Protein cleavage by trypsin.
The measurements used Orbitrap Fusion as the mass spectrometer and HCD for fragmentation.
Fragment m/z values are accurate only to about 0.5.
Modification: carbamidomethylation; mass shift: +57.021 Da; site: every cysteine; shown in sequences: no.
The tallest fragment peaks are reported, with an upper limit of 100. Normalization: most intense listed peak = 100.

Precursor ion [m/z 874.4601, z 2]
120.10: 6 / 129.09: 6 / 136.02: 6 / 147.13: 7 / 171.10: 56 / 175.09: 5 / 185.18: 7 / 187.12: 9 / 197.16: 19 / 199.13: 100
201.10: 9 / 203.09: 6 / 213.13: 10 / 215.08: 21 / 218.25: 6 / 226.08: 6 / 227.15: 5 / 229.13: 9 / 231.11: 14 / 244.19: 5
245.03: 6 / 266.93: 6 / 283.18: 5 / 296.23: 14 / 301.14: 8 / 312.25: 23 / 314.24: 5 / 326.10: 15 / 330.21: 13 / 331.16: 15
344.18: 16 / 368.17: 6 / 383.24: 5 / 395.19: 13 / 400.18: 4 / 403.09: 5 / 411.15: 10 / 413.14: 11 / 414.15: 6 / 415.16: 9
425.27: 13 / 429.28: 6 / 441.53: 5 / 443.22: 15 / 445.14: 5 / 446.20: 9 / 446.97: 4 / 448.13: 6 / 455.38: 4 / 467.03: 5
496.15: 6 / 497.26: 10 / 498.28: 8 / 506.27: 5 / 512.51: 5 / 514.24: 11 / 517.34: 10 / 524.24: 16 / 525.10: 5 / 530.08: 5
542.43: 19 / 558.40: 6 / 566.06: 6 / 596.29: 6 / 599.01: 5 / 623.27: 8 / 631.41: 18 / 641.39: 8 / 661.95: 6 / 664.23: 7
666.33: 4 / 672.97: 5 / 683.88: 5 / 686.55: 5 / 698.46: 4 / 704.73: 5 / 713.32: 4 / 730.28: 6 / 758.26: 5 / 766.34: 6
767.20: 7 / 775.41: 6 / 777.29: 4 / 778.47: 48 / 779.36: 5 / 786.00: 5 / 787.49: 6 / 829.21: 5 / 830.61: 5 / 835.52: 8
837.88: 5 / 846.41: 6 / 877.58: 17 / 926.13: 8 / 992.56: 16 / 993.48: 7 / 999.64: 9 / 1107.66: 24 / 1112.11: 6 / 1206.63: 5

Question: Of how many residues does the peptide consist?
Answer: Its length is 16 residues.

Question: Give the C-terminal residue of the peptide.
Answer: Lysine [K].

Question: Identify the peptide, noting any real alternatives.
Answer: VVLTEVDDVFNADLAK
Confidence: high

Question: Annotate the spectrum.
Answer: y(1)+ 147.13, y(2)+ 218.25, y(3)+ 331.16, y(4)+ 446.20, y(5)+ 517.34, y(6)+ 631.41, y(7)+ 778.47, y(8)+ 877.58, y(9)+ 992.56, y(10)+ 1107.66, y(11)+ 1206.63, y(14)++ 775.41, b(2)+ 199.13, b(3)+ 312.25, b(5)+ 542.43, b(6)+ 641.39, y(2)-NH3+ 201.10, y(3)-NH3+ 314.24, y(4)-NH3+ 429.28, b(4)-H2O+ 395.19, b(5)-H2O+ 524.24, a(2)+ 171.10, immonium F 120.10, b(5)-H2O+ iso1 525.10, y(7)+ iso1 779.36, y(9)+ iso1 993.48

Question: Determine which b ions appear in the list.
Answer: b2, b3, b5 and b6.